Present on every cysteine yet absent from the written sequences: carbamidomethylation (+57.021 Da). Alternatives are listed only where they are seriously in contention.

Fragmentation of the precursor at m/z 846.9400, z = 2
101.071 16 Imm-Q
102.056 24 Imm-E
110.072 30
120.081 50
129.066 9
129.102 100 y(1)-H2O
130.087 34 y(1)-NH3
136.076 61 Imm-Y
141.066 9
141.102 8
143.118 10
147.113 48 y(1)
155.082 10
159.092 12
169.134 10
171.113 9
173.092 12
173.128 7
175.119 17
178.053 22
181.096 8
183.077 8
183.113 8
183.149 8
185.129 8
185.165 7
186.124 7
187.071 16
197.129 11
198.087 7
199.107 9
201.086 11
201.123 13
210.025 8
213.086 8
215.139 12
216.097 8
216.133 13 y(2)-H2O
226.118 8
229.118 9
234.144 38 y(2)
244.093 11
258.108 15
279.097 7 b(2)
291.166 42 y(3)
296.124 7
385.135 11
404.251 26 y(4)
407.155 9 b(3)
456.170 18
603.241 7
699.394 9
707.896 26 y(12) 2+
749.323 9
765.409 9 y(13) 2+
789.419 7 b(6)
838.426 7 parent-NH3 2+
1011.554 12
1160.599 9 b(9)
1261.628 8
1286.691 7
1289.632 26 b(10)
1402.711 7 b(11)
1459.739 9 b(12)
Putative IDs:
1. YN(+0.98)QLLRIEEELGSK 0.90
Precursor mass error: -4.5 ppm
Intensity explained: 51%
Backbone bonds with an ion: 9 of 13
Protein: Alpha-enolase (ENO1, P06733)
Position in protein: 407-420
Species: Homo sapiens
Order taken from the database: L4-R6, I7-E9

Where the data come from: The sample material stems from Homo sapiens. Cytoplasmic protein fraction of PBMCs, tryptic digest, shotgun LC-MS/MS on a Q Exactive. Digestion was done with trypsin. Fragmentation was carried out by HCD.